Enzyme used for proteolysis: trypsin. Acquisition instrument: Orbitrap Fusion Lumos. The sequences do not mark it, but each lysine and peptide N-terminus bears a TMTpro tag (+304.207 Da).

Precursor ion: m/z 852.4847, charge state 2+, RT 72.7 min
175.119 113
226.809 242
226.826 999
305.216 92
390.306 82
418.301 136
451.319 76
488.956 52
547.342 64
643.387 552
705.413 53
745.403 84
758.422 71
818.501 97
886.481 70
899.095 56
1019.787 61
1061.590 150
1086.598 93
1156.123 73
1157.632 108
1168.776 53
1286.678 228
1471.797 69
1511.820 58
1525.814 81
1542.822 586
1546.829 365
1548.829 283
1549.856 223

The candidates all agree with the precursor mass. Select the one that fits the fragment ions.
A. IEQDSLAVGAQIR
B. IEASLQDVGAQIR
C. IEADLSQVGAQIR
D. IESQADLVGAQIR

IEASLQDVGAQIR, labeled B.

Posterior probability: 0.99
Interpreted peaks: y1 (175.119); tag ion (305.216); a1 (390.306); b1 (418.301); b2 (547.342); y6 (643.387); b4 (705.413); y7 (758.422); b5 (818.501); y8 (886.481); b7 (1061.590); y10 (1086.598); y11 (1157.632); y12 (1286.678)